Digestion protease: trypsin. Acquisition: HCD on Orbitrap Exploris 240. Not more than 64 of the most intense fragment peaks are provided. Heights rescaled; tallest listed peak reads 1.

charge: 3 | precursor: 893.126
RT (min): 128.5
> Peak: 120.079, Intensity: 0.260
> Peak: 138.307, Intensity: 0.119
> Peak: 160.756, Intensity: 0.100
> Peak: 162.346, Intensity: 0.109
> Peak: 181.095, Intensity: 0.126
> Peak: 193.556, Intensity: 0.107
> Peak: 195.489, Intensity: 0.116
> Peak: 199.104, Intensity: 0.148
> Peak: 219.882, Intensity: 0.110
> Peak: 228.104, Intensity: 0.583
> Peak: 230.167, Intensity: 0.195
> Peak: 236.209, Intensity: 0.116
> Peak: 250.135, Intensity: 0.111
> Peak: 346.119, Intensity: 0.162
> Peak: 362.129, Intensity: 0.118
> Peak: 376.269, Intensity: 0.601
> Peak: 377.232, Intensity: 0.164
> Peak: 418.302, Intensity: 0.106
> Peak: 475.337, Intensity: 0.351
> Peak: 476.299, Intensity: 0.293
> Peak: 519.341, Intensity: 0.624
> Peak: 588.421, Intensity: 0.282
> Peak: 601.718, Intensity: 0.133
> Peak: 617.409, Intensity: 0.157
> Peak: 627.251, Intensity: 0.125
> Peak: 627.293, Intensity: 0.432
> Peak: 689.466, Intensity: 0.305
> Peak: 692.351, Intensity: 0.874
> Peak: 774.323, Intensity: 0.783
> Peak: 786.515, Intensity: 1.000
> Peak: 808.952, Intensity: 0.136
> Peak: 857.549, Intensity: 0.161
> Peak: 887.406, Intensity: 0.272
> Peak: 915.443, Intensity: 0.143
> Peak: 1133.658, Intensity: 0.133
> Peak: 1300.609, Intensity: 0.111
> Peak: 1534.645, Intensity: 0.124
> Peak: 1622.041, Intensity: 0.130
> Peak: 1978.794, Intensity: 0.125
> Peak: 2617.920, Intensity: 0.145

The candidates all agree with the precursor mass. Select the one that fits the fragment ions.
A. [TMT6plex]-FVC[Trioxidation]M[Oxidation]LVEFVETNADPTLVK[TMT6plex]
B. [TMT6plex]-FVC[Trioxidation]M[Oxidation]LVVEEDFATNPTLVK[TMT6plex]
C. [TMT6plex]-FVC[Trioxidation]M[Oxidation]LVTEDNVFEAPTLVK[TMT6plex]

C, peptide [TMT6plex]-FVC[Trioxidation]M[Oxidation]LVTEDNVFEAPTLVK[TMT6plex]. Matching the b and y ions to the spectrum gives 10 for A, 10 for B and 12 for C.

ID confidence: highly likely, 90%
Annotation:
- 376.269: y1
- 475.337: y2
- 588.421: y3
- 689.466: y4
- 786.515: y5
- 857.549: y6
- 1133.658: y8
- 377.232: b1
- 476.299: b2
- 627.293: b3
- 774.323: b4
- 887.406: b5
- 181.095: PT-H2O internal
- 199.104: PT internal
- 346.119: TED internal
- 120.079: imm F
- 230.167: tag ion